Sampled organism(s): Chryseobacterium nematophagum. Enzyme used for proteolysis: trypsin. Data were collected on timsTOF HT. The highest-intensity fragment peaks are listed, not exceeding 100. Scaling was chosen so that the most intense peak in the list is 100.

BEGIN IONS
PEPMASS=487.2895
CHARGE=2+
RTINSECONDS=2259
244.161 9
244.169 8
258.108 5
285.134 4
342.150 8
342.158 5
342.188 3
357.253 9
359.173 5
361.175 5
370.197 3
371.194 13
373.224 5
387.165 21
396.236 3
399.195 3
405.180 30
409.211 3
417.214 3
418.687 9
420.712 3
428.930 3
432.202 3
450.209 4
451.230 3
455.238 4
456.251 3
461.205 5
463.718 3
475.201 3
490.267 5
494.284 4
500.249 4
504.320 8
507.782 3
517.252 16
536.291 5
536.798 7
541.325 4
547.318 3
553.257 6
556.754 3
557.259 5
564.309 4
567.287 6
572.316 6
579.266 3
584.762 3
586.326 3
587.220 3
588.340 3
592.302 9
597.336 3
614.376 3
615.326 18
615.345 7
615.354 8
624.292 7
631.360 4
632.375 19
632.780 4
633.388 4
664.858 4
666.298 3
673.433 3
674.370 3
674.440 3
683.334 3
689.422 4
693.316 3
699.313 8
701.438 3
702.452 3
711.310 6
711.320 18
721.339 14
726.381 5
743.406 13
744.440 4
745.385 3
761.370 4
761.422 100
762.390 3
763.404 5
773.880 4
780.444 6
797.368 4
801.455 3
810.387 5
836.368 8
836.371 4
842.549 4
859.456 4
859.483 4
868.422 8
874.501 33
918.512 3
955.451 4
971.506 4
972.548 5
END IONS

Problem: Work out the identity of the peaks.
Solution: 244.169 (y2); 357.253 (y3); 504.320 (y4); 632.375 (y5); 761.422 (y6); 874.501 (y7); 615.354 (y5-NH3); 743.406 (y6-H2O); 371.194 (internal-IEQ); 387.165 (internal-EQF-H2O); 405.180 (internal-EQF)

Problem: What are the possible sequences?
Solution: VIEQFLPK
Confidence: 0.99

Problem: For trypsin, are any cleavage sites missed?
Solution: Missed cleavages: none.